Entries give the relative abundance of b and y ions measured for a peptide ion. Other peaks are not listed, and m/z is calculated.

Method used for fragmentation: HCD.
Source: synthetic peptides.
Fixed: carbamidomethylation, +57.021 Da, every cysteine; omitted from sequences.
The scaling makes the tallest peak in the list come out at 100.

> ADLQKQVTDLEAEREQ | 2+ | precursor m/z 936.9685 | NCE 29
1317.628 ... 100 <y(11)>
1090.501 ... 89 <y(9)>
1189.570 ... 77 <y(10)>
843.936 ... 50 <y(14)(2+)>
723.365 ... 47 <y(12)(2+)>
874.427 ... 45 <y(7)>
1445.723 ... 43 <y(12)>
684.367 ... 39 <b(6)>
428.214 ... 31 <b(4)>
300.155 ... 28 <b(3)>
783.436 ... 28 <b(7)>
632.300 ... 26 <y(5)>
989.453 ... 24 <y(8)>
761.342 ... 22 <y(6)>
432.220 ... 17 <y(3)>
999.511 ... 14 <b(9)>
863.934 ... 13 <b(15)(2+)>
787.394 ... 13 <y(13)(2+)>
556.309 ... 10 <b(5)>
561.263 ... 9 <y(4)>
147.076 ... 8 <y(1)>
884.484 ... 7 <b(8)>
799.413 ... 6 <b(14)(2+)>
901.450 ... 6 <y(15)(2+)>
1241.637 ... 6 <b(11)>
187.071 ... 5 <b(2)>
1573.782 ... 4 <y(13)>
1112.595 ... 4 <b(10)>
1441.717 ... 3 <b(13)>
1312.674 ... 2 <b(12)>

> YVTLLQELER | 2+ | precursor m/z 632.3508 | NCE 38
1001.563 ... 100 <y(8)>
787.431 ... 77 <y(6)>
674.347 ... 45 <y(5)>
263.139 ... 43 <b(2)>
175.119 ... 36 <y(1)>
900.515 ... 32 <y(7)>
546.288 ... 22 <y(4)>
364.187 ... 22 <b(3)>
417.246 ... 17 <y(3)>
304.162 ... 8 <y(2)>
1100.631 ... 7 <y(9)>
477.271 ... 2 <b(4)>
394.219 ... 2 <y(6)(2+)>

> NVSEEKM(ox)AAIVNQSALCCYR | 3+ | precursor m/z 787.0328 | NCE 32
929.397 ... 100 <y(7)>
658.244 ... 77 <y(4)>
1171.498 ... 74 <y(9)>
771.328 ... 65 <y(5)>
842.365 ... 58 <y(6)>
976.440 ... 58 <b(9)>
1057.455 ... 46 <y(8)>
214.119 ... 42 <b(2)>
1089.525 ... 38 <b(10)>
488.724 ... 33 <b(9)(2+)>
453.205 ... 23 <b(8)(2+)>
1270.567 ... 20 <y(10)>
1188.593 ... 17 <b(11)>
175.119 ... 12 <y(1)>
498.213 ... 11 <y(3)>
905.403 ... 11 <b(8)>
687.331 ... 8 <b(6)>

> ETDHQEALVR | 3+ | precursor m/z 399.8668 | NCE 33
387.271 ... 100 <y(3)>
175.119 ... 87 <y(1)>
274.187 ... 69 <y(2)>
458.309 ... 47 <y(4)>
587.351 ... 15 <y(5)>
715.410 ... 14 <y(6)>
426.738 ... 13 <y(7)(2+)>

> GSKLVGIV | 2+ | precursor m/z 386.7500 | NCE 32
118.086 ... 100 <y(1)>
542.330 ... 64 <b(6)>
386.240 ... 25 <b(4)>
655.414 ... 21 <b(7)>
273.156 ... 13 <b(3)>
231.170 ... 13 <y(2)>
485.308 ... 13 <b(5)>
628.439 ... 9 <y(6)>
358.239 ... 5 <y(7)(2+)>
145.061 ... 3 <b(2)>

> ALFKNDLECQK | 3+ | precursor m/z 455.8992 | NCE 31
591.285 ... 100 <y(9)(2+)>
906.399 ... 77 <y(7)>
564.245 ... 66 <y(4)>
517.750 ... 56 <y(8)(2+)>
435.202 ... 48 <y(3)>
689.362 ... 48 <b(6)>
185.128 ... 41 <b(2)>
147.113 ... 26 <y(1)>
677.329 ... 22 <y(5)>
792.356 ... 19 <y(6)>
647.827 ... 13 <y(10)(2+)>
275.171 ... 10 <y(2)>
1034.494 ... 7 <y(8)>
345.184 ... 3 <b(6)(2+)>

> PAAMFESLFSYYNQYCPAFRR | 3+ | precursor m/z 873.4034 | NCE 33
240.134 ... 100 <b(3)>
169.097 ... 69 <b(2)>
1124.518 ... 52 <y(17)(2+)>
1225.556 ... 43 <y(19)(2+)>
986.462 ... 38 <y(15)(2+)>
1050.983 ... 35 <y(16)(2+)>
1190.038 ... 33 <y(18)(2+)>
1261.075 ... 25 <y(20)(2+)>
886.404 ... 19 <y(13)(2+)>
371.175 ... 18 <b(4)>
175.119 ... 15 <y(1)>
942.946 ... 12 <y(14)(2+)>
812.870 ... 12 <y(12)(2+)>
518.243 ... 5 <b(5)>
769.354 ... 5 <y(11)(2+)>
646.378 ... 4 <y(5)>
687.822 ... 4 <y(10)(2+)>
647.286 ... 2 <b(6)>
1521.672 ... 2 <b(13)>
969.472 ... 2 <y(7)>
1081.502 ... 2 <b(10)>
606.291 ... 2 <y(9)(2+)>
806.409 ... 2 <y(6)>
734.318 ... 2 <b(7)>
1211.574 ... 2 <y(9)>
323.693 ... 1 <y(5)(2+)>
331.220 ... 1 <y(2)>
1097.531 ... 1 <y(8)>
485.240 ... 1 <y(7)(2+)>
1374.637 ... 1 <y(10)>

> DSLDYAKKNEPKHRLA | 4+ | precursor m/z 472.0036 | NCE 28
561.649 ... 100 <y(14)(3+)>
523.955 ... 48 <y(13)(3+)>
590.660 ... 42 <y(15)(3+)>
485.612 ... 38 <y(12)(3+)>
203.066 ... 12 <b(2)>
727.915 ... 5 <y(12)(2+)>
646.383 ... 4 <y(11)(2+)>
785.428 ... 4 <y(13)(2+)>
284.168 ... 3 <y(7)(3+)>
599.320 ... 2 <b(15)(3+)>
316.150 ... 2 <b(3)>
631.307 ... 2 <b(11)(2+)>

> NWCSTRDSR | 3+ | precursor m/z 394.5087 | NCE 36
262.151 ... 100 <y(2)>
441.198 ... 37 <y(7)(2+)>
175.119 ... 20 <y(1)>
361.183 ... 14 <y(6)(2+)>
377.178 ... 11 <y(3)>
534.238 ... 4 <y(8)(2+)>
267.143 ... 4 <y(4)(2+)>
317.667 ... 4 <y(5)(2+)>

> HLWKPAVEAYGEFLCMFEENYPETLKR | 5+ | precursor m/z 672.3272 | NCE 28
691.349 ... 100 <b(12)(2+)>
764.883 ... 85 <b(13)(2+)>
858.890 ... 80 <y(13)(2+)>
713.354 ... 75 <y(11)(2+)>
778.874 ... 61 <y(12)(2+)>
743.441 ... 46 <y(6)>
639.820 ... 33 <y(10)(2+)>
821.425 ... 26 <b(14)(2+)>
572.929 ... 23 <y(13)(3+)>
575.299 ... 21 <y(9)(2+)>
251.150 ... 16 <b(2)>
626.827 ... 14 <b(11)(2+)>
915.432 ... 11 <y(14)(2+)>
1020.547 ... 11 <y(8)>
372.224 ... 10 <y(6)(2+)>
901.440 ... 10 <b(15)(2+)>
598.317 ... 9 <b(10)(2+)>
906.504 ... 9 <y(7)>
175.119 ... 8 <y(1)>
510.777 ... 8 <y(8)(2+)>
437.230 ... 7 <b(3)>
1278.632 ... 6 <y(10)>
475.905 ... 5 <y(11)(3+)>
547.952 ... 5 <b(14)(3+)>
519.585 ... 5 <y(12)(3+)>
1149.590 ... 4 <y(9)>
516.785 ... 4 <b(9)(2+)>
303.214 ... 4 <y(2)>
416.298 ... 3 <y(3)>